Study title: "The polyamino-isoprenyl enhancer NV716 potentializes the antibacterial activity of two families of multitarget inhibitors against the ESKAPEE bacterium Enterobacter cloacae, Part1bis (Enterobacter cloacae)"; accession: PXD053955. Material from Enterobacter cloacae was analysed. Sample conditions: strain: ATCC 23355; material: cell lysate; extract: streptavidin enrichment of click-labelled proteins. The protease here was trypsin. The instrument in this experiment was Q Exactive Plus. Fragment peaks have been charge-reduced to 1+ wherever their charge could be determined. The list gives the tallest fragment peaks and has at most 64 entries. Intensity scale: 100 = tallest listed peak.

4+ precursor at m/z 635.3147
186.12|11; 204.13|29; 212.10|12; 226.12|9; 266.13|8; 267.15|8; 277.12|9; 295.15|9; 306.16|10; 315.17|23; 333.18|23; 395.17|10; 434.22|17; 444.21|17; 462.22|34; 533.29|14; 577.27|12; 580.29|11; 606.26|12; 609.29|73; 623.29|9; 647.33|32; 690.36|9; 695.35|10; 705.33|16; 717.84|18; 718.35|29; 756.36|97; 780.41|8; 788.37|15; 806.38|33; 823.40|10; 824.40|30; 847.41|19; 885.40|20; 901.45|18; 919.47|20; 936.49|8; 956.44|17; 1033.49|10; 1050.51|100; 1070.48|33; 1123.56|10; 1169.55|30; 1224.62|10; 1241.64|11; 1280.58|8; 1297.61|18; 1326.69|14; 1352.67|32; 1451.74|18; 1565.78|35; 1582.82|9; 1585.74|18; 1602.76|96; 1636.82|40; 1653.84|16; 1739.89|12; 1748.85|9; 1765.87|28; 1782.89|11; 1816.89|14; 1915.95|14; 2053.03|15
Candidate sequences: {"GK[Carbamyl]EQHVTIPAHQVNAEFFEEGK": "moderate, 70%", "[Carbamyl]-GKEQHVTIPAHQVNAEFFEEGK": "very weak, 20%"}
Peak assignments for the leading candidate:
186.12: y2-18
204.13: y2
212.10: b2-17
266.13: QH internal
267.15: FF-28 internal
277.12: EF internal
295.15: FF internal
306.16: PAH internal
315.17: y3-18
333.18: y3
395.17: EQH internal
434.22: PAHQ internal
444.21: y4-18
462.22: y4
533.29: PAHQV internal
606.26: b5-17
609.29: y5
623.29: b5
647.33: PAHQVN internal
705.33: b6-17
717.84: y12^2+
756.36: y6
806.38: b7-17
823.40: b7
885.40: y7
919.47: b8-17
936.49: b8
956.44: y8
1070.48: y9
1169.55: y10
1224.62: b11-17
1241.64: b11
1280.58: y11-17
1297.61: y11
1352.67: b12-17
1451.74: b13-17
1565.78: b14-17
1582.82: b14
1585.74: y14-17
1602.76: y14
1636.82: b15-17
1653.84: b15
1765.87: b16-17
1782.89: b16
1816.89: y16
1915.95: y17
2053.03: y18